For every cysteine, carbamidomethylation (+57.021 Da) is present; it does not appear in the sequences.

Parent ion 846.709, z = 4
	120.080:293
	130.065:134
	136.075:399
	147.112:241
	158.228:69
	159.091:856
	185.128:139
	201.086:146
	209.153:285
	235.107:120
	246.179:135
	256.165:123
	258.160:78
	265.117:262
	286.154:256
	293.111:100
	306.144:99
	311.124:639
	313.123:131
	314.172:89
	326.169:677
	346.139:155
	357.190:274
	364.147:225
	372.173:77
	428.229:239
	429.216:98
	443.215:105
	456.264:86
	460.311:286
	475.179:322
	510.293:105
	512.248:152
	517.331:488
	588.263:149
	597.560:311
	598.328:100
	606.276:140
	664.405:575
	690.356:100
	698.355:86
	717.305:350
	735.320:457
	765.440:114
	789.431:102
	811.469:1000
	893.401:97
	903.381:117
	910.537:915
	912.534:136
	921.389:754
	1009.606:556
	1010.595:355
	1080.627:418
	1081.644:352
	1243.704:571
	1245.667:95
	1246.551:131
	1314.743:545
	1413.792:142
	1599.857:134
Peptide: EYAELEWPIDIAIAAVWVAYAVVFFGTLVK 99%
Elemental formula: C167H243N33O42 | Calculated monoisotopic mass: 3382.7893 Da | Matched intensity: 80% | Bond coverage: 18 of 29 | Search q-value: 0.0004 | Organism: Vibrio cholerae | Order taken from the database: E1-Y2, E4-L5, P8-D10, I11-W17, T27-L28
Matched peaks:
811.469	y7
910.537	y8
159.091	imm W
921.389	b7
326.169	int. PID
664.405	y6
1243.704	y11
1009.606	y9
1314.743	y12
517.331	y5
735.320	b6
1080.627	y10
136.075	imm Y
717.305	b6-H2O
475.179	b4-H2O
120.080	imm F
460.311	y4
357.190	int. AVW
265.117	a2
286.154	int. VW
147.112	y1
428.229	int. AAVW
364.147	b3
346.139	b3-H2O
512.248	int. WPID
588.263	b5-H2O
201.086	int. AE
1413.792	y13
606.276	b5
185.128	int. IA
246.179	y2
1246.551	b10
256.165	int. AIA
235.107	int. YA
903.381	b7-H2O
510.293	int. PIDIA
443.215	int. AELE
293.111	b2
306.144	int. AYA
893.401	a7
314.172	int. AEL
258.160	int. VW-CO
372.173	int. ELE

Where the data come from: The sample was taken from Vibrio cholerae O1 biovar El Tor str. N16961. Sample conditions: material: cell lysate immunoprecipitate; genotype: wild type with empty vector control; treatment: anti-FLAG pull-down; medium: LB; time: mid-log phase. The peptides come from proteins digested with trypsin. These are HCD spectra acquired on Q Exactive Plus.